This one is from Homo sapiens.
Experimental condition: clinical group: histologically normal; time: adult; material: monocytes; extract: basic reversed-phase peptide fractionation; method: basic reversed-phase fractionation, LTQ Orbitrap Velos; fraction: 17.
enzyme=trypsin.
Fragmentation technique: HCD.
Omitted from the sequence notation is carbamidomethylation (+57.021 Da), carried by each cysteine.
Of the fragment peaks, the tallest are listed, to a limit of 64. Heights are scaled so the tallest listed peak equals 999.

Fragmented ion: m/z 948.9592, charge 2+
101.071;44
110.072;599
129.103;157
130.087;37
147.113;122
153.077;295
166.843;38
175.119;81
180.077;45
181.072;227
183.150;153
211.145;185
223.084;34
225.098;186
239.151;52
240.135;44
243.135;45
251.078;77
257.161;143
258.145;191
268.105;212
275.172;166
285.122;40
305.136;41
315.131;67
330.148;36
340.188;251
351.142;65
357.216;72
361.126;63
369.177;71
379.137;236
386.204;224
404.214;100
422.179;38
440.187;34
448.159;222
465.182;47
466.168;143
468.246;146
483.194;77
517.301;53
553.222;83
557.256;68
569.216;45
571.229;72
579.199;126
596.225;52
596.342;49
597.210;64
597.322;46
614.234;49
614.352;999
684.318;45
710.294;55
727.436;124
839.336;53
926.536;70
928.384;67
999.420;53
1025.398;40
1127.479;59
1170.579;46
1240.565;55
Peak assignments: y1 +K 147.113, y2 +Q 275.172, y3 +E 404.214, y4 +L 517.301, y5 +P 614.352, y6 +L 727.436, y8 +AQ 926.536, b1 +[+43.0058]-H 181.072, b2 +S 268.105, b4 +QS 483.194, b5 +M 614.234, y1-H2O 129.103, y1-NH3 130.087, y2-H2O 257.161, y2-NH3 258.145, y3-H2O 386.204, y5-H2O 596.342, y5-NH3 597.322, b3-NH3 379.137, b4-H2O 465.182, b4-NH3 466.168, b5-H2O 596.225, b5-NH3 597.210, b6-NH3 710.294, b7-NH3 839.336, b9-NH3 1025.398, a1 153.077, internal LP-CO 183.150, internal LP 211.145, internal IE 243.135, internal DAQ 315.131, internal PLE 340.188, internal PLEQ 468.246, immonium Q 101.071, immonium H 110.072
Proposed sequence: [+43.0058]-HSQSMIEDAQLPLEQK
How sure: 99%
Mods: carbamylation on the N-terminus; Chemical formula: C79H129N23O29S; Theoretical neutral mass: 1895.9047 Da; Precursor error: -0.5 ppm; Intensity explained: 74%; Backbone bonds with an ion: 11 of 15; From protein: Ras GTPase-activating-like protein IQGAP2 (IQGAP2, Q13576); Location: 1355-1370